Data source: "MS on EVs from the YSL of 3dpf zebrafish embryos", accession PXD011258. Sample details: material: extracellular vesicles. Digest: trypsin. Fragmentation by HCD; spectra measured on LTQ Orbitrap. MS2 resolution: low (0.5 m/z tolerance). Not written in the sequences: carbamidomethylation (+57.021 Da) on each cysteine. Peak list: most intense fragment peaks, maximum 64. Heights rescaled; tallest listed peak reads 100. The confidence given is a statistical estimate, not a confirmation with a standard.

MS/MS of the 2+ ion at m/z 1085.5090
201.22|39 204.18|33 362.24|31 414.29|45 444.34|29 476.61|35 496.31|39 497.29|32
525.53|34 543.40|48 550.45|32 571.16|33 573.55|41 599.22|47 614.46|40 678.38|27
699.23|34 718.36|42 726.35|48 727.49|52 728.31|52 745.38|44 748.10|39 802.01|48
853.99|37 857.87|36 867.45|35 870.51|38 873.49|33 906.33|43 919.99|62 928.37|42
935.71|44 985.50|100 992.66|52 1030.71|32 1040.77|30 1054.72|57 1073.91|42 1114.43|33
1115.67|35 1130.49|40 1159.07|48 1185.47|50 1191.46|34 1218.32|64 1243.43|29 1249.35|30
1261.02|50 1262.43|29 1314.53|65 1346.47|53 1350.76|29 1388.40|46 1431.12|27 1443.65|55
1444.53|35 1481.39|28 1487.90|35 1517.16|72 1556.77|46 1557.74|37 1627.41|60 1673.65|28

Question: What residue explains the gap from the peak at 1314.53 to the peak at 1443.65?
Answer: Difference 129.12, in line with glutamate (E) (residue mass 129.04).

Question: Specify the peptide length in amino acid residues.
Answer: Its length is 20 residues.

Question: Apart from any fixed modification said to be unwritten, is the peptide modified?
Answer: Modifications to report: none.

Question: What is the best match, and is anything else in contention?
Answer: AEIQTALEEAEGSLEHEEGK [0.99]

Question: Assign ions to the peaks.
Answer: 201.22 -> b2, 204.18 -> y2, 444.34 -> y4-H2O, 543.40 -> b5, 599.22 -> y5, 614.46 -> b6, 727.49 -> b7, 728.31 -> y6, 928.37 -> y8, 985.50 -> y9 or b9, 1114.43 -> y10, 1185.47 -> y11, 1314.53 -> y12, 1443.65 -> y13, 1444.53 -> y13 M+1, 1556.77 -> y14, 1557.74 -> y14 M+1